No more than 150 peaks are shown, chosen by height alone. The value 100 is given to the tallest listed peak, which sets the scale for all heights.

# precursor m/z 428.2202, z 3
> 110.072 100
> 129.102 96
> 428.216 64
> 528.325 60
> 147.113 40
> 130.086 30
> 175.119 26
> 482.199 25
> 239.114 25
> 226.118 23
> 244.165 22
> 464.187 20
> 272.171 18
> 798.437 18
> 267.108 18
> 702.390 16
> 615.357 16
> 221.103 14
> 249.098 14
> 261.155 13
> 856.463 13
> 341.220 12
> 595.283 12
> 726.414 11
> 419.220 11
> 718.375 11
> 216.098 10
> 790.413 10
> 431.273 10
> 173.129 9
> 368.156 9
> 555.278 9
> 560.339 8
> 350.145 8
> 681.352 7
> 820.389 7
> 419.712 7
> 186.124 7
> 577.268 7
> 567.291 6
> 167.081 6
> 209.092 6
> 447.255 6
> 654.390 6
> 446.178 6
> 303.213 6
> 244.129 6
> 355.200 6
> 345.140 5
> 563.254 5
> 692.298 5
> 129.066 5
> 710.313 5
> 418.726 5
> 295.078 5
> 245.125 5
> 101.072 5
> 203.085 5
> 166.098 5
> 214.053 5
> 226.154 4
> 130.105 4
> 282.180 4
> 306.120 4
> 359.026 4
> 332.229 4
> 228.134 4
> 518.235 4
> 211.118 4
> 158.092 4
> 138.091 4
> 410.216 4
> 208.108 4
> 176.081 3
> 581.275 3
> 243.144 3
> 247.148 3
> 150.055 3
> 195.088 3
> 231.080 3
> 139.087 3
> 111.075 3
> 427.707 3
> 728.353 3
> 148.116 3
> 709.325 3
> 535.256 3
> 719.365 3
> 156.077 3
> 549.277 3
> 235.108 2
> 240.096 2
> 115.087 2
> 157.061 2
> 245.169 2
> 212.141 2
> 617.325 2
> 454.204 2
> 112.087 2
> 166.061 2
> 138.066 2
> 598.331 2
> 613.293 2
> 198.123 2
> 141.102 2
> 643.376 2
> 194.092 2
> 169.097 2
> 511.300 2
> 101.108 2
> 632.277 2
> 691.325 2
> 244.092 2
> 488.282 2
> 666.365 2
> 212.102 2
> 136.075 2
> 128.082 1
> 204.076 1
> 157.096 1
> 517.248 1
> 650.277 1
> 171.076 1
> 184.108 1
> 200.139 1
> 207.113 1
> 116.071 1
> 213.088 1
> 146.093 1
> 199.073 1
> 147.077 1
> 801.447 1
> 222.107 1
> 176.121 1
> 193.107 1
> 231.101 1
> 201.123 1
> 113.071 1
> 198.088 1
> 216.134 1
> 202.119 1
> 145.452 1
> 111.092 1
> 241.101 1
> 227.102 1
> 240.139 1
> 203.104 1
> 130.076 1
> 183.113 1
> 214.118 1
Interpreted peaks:
m/z 175.119: y1
m/z 303.213: y2
m/z 431.273: y3
m/z 528.325: y4
m/z 615.357: y5
m/z 702.390: y6
m/z 267.108: b2
m/z 368.156: b3
m/z 482.199: b4
m/z 158.092: y1-NH3
m/z 511.300: y4-NH3
m/z 598.331: y5-NH3
m/z 249.098: b2-H2O
m/z 350.145: b3-H2O
m/z 464.187: b4-H2O
m/z 563.254: b5-H2O
m/z 239.114: a2
m/z 454.204: a4
m/z 101.072: immonium Q
m/z 101.108: immonium K
m/z 110.072: immonium H
m/z 112.087: immonium R-NH3
m/z 111.075: immonium H M+1
m/z 176.121: y1 M+1
ID: EHTNVSSPQKR - high, 99%
Calculated monoisotopic mass: 1281.6426 Da; Error: -3.0 ppm; Backbone bonds with an ion: 9 of 10; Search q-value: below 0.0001; Source protein: Small ribosomal subunit protein uS12 (rpsL, P21472); Residues: 34-44; Measured neutral mass: 1281.639 Da

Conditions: Origin (species): Bacillus subtilis subsp. subtilis str. 168. The study maps protein–protein interactions in Bacillus subtilis by combining in-cell crosslinking MS, co-fractionation MS and AlphaFold-Multimer structure prediction. In this co-fractionation dataset, lysates of cells crosslinked in vivo with DSSO and of untreated cells (three replicates each) were separated by size exclusion chromatography and fractions analysed by label-free LC-MS/MS to compare co-elution profiles. The digestion used trypsin. The instrument in this experiment was Q Exactive.